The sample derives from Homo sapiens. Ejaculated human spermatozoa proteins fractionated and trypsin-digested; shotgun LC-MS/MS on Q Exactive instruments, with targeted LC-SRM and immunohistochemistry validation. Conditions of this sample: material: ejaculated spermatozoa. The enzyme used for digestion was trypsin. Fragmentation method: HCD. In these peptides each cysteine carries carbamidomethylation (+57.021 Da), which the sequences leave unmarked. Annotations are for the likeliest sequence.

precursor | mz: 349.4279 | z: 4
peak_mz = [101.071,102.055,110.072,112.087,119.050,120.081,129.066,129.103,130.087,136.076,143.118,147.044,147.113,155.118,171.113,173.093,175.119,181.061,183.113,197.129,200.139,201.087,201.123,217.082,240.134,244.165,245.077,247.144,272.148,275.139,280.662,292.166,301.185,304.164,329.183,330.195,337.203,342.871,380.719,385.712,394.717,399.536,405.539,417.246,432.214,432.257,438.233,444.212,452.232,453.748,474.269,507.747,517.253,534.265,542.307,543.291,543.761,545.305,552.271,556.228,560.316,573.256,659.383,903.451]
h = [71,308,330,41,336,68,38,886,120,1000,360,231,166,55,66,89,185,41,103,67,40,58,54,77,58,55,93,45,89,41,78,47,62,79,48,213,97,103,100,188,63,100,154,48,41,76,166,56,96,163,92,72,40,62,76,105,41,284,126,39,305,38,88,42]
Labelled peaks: 147.113 -> y1 | 432.257 -> y3 | 560.316 -> y4 | 280.662 -> y4++ | 659.383 -> y5 | 330.195 -> y5++ | 394.717 -> y6++ | 903.451 -> y7 | 452.232 -> y7++ | 552.271 -> y9++ | 292.166 -> b2 | 129.103 -> y1-H2O | 130.087 -> y1-NH3 | 542.307 -> y4-H2O | 543.291 -> y4-NH3 | 272.148 -> y4-NH3++ | 385.712 -> y6-H2O++ | 507.747 -> y8-H2O++ | 543.761 -> y9-NH3++ | 275.139 -> b2-NH3 | 329.183 -> KAE internal | 444.212 -> KAED internal | 101.071 -> immonium Q | 102.055 -> immonium E | 112.087 -> immonium R-NH3 | 136.076 -> immonium Y
Sequence: YKAEDEVQREK (confidence 99%)
Modified residues: none; Formula: C59H95N17O22; Calculated monoisotopic mass: 1393.6838 Da; Mass error: -0.9 ppm; Intensity explained: 52%; Cleavages seen: 7 of 10; Protein: Heat shock 70 kDa protein 1-like (HSPA1L, P34931); Location: 527-537; Species: Homo sapiens; Observed mass: 1393.682 Da; Residues the ladder does not order: Y1-K2, A3-E4, R9-E10